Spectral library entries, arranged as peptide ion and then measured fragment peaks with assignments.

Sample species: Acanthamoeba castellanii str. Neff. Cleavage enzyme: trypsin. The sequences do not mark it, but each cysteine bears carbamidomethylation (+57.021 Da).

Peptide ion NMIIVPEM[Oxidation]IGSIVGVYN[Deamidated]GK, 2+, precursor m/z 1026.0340
#1 120.0813 (7)
#2 129.1024 (5) "y1-H2O"
#3 136.0761 (7) "immonium Y"
#4 159.0921 (4)
#5 178.0535 (5)
#6 204.1346 (6) "y2"
#7 210.0254 (30)
#8 218.0959 (12) "a2"
#9 227.1762 (6) "internal II"
#10 246.0910 (45) "b2"
#11 319.1620 (5) "y3"
#12 327.2031 (4)
#13 331.1802 (6) "a3"
#14 345.1613 (4)
#15 359.1751 (100) "b3"
#16 374.1381 (7) "internal PEM[Oxidation]"
#17 458.2439 (10)
#18 472.2597 (44) "b4"
#19 482.2261 (6) "y4"
#20 487.2230 (6) "internal PEM[Oxidation]I"
#21 571.3301 (6) "b5"
#22 638.3226 (12) "y6"
#23 737.3868 (12) "y7"
#24 994.5286 (10) "y10"
#25 1099.5854 (3)
#26 1107.6019 (3) "y11"
#27 1145.5570 (3)
#28 1254.6318 (3) "y12"
#29 1277.6095 (6)
#30 1416.7538 (24)
#31 1417.7330 (18)
#32 1418.7153 (3)
#33 1463.7072 (4) "y14-NH3"
#34 1479.7150 (9)
#35 1480.7500 (94) "y14"
#36 1482.7153 (9)
#37 1515.7819 (8)
#38 1579.7957 (13) "y15"
#39 1580.7740 (9)
#40 1693.8546 (3)
Certainty: almost certain